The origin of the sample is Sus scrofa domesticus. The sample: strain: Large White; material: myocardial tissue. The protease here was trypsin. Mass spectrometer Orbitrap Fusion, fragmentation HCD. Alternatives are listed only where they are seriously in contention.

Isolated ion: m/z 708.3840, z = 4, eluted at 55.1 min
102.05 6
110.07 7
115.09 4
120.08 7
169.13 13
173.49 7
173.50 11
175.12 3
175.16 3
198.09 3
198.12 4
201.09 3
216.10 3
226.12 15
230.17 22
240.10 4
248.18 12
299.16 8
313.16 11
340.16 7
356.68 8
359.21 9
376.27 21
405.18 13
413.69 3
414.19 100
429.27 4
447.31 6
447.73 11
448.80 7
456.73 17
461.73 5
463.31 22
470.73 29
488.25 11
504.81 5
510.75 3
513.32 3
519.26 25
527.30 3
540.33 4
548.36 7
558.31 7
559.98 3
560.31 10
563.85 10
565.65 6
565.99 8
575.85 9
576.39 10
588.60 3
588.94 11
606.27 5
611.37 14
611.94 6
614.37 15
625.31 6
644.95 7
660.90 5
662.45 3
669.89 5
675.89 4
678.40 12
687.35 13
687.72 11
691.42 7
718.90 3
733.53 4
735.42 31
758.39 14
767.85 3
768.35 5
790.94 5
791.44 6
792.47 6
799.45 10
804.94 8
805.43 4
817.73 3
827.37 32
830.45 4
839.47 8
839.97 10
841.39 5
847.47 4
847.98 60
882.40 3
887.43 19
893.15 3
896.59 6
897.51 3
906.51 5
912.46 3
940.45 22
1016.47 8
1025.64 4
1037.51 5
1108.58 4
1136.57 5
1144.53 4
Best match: (tmt)-EEHSDLPVPQNQTTEYK(tmt)K(tmt)
Confidence: very strong
Modified residues: a TMT 6/10/11-plex tag on the N-terminus, a TMT 6/10/11-plex tag on K17 and a TMT 6/10/11-plex tag on K18; Calculated monoisotopic mass: 2829.5117 Da; Backbone bonds with an ion: 17 of 17; Order taken from the database: none
Identified fragments: 102.05: Imm-E | 110.07: Imm-H | 198.12: internal PQ-CO | 226.12: internal PQ | 230.17: cleaved tag | 313.16: b3++ | 340.16: internal PQN | 356.68: b4++ | 359.21: b1 | 376.27: y1 | 405.18: b5-H2O++ | 414.19: b5++ | 448.80: y3++ | 461.73: b6-H2O++ | 470.73: b6++ | 488.25: b2 | 504.81: y4-NH3++ | 513.32: y4++ | 519.26: b7++ | 563.85: y5++ | 565.65: y10+++ | 565.99: y10+++ isotope | 614.37: y6++ | 625.31: b3 | 669.89: y7-NH3++ | 678.40: y7++ | 733.53: y2 | 735.42: y8++ | 790.94: y9-NH3++ | 791.44: y9-NH3++ isotope | 799.45: y9++ | 827.37: b5 | 839.47: y10-NH3++ | 839.97: y10-NH3++ isotope | 847.98: y10++ | 896.59: y3 | 897.51: y11++ | 912.46: a6 | 940.45: b6 | 1025.64: y4 | 1037.51: b7 | 1108.58: a8 | 1136.57: b8